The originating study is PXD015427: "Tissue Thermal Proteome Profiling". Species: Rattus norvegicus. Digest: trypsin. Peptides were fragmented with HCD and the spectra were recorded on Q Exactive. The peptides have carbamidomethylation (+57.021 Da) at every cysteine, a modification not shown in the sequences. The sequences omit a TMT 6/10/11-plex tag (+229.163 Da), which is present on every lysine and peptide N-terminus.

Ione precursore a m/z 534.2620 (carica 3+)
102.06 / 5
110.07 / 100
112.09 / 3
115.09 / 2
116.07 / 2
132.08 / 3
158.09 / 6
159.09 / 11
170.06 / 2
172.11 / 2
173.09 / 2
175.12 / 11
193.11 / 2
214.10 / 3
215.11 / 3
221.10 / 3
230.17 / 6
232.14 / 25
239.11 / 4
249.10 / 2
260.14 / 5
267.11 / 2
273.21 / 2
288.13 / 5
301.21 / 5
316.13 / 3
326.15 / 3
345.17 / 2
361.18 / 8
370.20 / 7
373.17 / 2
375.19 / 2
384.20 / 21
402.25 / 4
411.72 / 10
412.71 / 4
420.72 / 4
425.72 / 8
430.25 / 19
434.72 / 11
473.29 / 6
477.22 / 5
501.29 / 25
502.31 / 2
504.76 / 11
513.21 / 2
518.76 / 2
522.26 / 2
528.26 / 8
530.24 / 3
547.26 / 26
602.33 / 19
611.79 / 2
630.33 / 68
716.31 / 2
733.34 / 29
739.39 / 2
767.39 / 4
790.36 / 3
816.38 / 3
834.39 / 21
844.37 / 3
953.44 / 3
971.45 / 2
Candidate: AEAEHTWWEGR, probability 99%
Mods: only the fixed ones | Molecular formula: C69[13C]4H102N19[15N]O21 | Monoisotopic mass: 1599.7633 Da | Error: +0.5 ppm | Explained intensity: 89% | Backbone bonds with an ion: 10 of 10 | Order taken from the database: none
Fragment matches: 102.06: immonium E, 110.07: immonium H, 112.09: immonium R-NH3, 158.09: y1-NH3, 159.09: immonium W, 175.12: y1, 215.11: y2-NH3, 221.10: int HT-H2O, 230.17: whole tag, 232.14: y2, 239.11: int HT, 249.10: int EH-H2O, 260.14: int TW-CO, 267.11: int EH, 273.21: a1, 288.13: int TW, 301.21: b1, 316.13: int WE, 345.17: int WW-CO, 361.18: y3, 373.17: int WW, 375.19: b5-H2O²⁺, 384.20: b5²⁺, 402.25: a2, 425.72: b6-H2O²⁺, 430.25: b2, 434.72: b6²⁺, 473.29: a3, 477.22: y7-H2O²⁺, 501.29: b3, 518.76: b7-H2O²⁺, 528.26: precursor-H2O³⁺, 530.24: y4-NH3, 547.26: y4, 602.33: a4, 611.79: b8-H2O²⁺, 630.33: b4, 716.31: y5-NH3, 733.34: y5, 739.39: a5, 767.39: b5, 816.38: y6-H2O, 834.39: y6, 953.44: y7-H2O, 971.45: y7